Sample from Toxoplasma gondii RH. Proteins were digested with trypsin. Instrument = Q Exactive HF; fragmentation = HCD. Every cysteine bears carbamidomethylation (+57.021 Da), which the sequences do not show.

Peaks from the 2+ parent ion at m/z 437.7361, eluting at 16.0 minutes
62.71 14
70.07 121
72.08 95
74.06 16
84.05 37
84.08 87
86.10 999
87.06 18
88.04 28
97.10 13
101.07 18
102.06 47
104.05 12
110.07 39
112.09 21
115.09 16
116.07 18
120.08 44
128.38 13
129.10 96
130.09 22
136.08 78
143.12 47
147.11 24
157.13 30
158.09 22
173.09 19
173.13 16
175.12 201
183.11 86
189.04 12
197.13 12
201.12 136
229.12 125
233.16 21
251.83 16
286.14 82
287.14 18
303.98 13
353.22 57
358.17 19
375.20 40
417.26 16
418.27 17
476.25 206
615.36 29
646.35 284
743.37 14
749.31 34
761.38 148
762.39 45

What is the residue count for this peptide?
8 residues in total.

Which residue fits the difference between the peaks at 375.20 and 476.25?
The distance between the peaks is 101.05, which fits the residue mass of threonine (T), 101.05.

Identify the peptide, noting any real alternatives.
- LDGLTAER	0.99

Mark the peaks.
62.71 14 n/a
70.07 121 n/a
72.08 95 n/a
74.06 16 T immonium
84.05 37 E-H2O immonium
84.08 87 n/a
86.10 999 L/I immonium
87.06 18 n/a
88.04 28 D immonium
97.10 13 n/a
101.07 18 n/a
102.06 47 E immonium
104.05 12 n/a
110.07 39 n/a
112.09 21 R-NH3 immonium
115.09 16 n/a
116.07 18 n/a
120.08 44 n/a
128.38 13 n/a
129.10 96 n/a
130.09 22 n/a
136.08 78 n/a
143.12 47 n/a
147.11 24 n/a
157.13 30 n/a
158.09 22 y(1)-NH3
173.09 19 internal TA
173.13 16 n/a
175.12 201 y(1)
183.11 86 n/a
189.04 12 n/a
197.13 12 n/a
201.12 136 a(2)
229.12 125 b(2)
233.16 21 n/a
251.83 16 n/a
286.14 82 b(3)
287.14 18 y(2)-NH3
303.98 13 n/a
353.22 57 n/a
358.17 19 y(3)-NH3
375.20 40 y(3)
417.26 16 n/a
418.27 17 n/a
476.25 206 y(4)
615.36 29 n/a
646.35 284 y(6)
743.37 14 y(7)-H2O
749.31 34 n/a
761.38 148 y(7)
762.39 45 n/a

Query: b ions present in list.
b2 and b3.

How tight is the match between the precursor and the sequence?
Calculated m/z: 437.7351; error: +2.3 ppm.

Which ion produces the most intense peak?
That peak, m/z 86.10, is L/I immonium: the immonium ion of leucine or isoleucine.